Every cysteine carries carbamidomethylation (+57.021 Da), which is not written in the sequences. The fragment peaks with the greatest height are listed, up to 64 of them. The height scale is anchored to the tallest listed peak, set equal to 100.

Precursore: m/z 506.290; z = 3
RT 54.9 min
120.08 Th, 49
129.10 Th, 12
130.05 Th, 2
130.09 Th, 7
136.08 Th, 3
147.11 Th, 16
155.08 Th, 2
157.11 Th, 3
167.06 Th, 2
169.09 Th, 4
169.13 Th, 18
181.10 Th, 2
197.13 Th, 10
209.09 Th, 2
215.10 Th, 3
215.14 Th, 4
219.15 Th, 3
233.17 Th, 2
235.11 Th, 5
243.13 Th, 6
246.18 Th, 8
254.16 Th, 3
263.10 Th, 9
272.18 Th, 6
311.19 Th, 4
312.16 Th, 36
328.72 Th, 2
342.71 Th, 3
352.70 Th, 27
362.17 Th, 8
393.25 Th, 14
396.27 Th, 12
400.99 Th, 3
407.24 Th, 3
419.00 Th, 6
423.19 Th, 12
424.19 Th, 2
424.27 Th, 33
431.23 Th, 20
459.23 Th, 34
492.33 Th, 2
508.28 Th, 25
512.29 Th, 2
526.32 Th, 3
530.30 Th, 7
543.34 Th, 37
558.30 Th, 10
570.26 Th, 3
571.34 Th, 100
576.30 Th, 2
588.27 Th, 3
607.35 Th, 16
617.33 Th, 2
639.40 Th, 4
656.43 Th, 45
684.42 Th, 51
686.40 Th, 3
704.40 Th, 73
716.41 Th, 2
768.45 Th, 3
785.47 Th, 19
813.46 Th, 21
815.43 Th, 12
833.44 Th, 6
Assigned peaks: 147.11 is y1 +K, 246.18 is y2 +V, 393.25 is y3 +F, 197.13 is y3^2, 508.28 is y4 +D, 607.35 is y5 +V, 704.40 is y6 +P, 352.70 is y6^2, 833.44 is y7 +E, 254.16 is b2 +RP, 311.19 is b3 +G, 424.27 is b4 +L, 571.34 is b5 +F, 684.42 is b6 +L, 342.71 is b6^2, 813.46 is b7 +E, 407.24 is b7^2, 129.10 is y1-H2O, 130.09 is y1-NH3, 686.40 is y6-H2O, 815.43 is y7-H2O, 396.27 is a4, 543.34 is a5, 656.43 is a6, 785.47 is a7, 155.08 is PG internal, 215.10 is VD internal, 215.14 is LE-CO internal, 235.11 is DF-CO internal, 243.13 is LE internal, 263.10 is DF internal, 312.16 is PVD internal, 362.17 is VDF internal, 459.23 is PVDF internal, 558.30 is PVDFV internal, 120.08 is Imm-F
Possible sequences:
  RPGLFLEPVDFVK (99%)
Modified residues: none
Calculated monoisotopic mass: 1515.8449 Da
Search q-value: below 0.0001
From protein: Pyruvate carboxylase (FUG_LOCUS426006, A0A4U9FCY8)
Residues: 992-1004
Protein's organism: Gibberella zeae
Precursor neutral mass: 1515.848 Da
Residues whose order the peaks leave open: R1-P2

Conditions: The sample comes from Fusarium graminearum. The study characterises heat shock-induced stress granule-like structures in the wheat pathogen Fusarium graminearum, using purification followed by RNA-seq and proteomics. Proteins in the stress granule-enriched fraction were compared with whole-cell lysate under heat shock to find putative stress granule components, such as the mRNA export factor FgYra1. Sample details: extract: stress granule-enriched fraction. Protease: trypsin. The spectra were recorded on Q Exactive.